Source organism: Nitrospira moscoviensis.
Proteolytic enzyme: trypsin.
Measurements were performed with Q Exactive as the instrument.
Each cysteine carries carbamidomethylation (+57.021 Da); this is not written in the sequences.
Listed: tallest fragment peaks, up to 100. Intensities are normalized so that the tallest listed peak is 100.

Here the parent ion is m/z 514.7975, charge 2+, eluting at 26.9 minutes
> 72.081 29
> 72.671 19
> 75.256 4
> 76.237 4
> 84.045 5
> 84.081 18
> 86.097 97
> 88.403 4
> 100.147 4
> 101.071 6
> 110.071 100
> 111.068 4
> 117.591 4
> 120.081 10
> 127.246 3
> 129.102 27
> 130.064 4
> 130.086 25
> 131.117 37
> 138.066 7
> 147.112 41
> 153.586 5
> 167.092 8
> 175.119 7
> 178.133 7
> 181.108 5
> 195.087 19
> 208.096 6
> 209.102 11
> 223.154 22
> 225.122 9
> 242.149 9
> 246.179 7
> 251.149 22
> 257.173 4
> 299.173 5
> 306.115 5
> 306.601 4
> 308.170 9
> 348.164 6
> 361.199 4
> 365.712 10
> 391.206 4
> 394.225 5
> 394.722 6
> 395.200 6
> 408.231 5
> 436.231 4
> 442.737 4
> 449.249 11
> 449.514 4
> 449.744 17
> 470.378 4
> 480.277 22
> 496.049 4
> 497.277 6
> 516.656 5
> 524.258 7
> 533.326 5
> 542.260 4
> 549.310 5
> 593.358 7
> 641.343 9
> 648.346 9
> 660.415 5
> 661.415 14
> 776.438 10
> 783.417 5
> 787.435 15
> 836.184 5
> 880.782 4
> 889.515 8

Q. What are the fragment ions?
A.
y1 147.112
y2 246.179
y4 480.277
y5 593.358
y6++ 365.712
y7 787.435
y7++ 394.225
b2 242.149
b3 299.173
b4 436.231
b5 549.310
b7 783.417
y1-H2O 129.102
y1-NH3 130.086
y8-H2O++ 449.249
y8-NH3++ 449.744
b2-NH3 225.122
a4 408.231
int(GH-CO) 167.092
int(GH) 195.087
int(HI-CO) 223.154
int(HI) 251.149
int(GHI) 308.170
int(GHIS) 395.200
immonium V 72.081
immonium Q-NH3 84.045
immonium K-NH3 84.081
immonium L/I 86.097
immonium Q 101.071
immonium H 110.071
immonium F 120.081

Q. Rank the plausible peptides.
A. LQGHISFVK (99%)

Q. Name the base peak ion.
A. The ion at m/z 110.071 is immonium H, corresponding to the immonium ion of histidine.

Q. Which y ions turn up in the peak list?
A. y1, y2, y4, y5, y6 and y7.

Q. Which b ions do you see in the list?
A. b2, b3, b4, b5 and b7.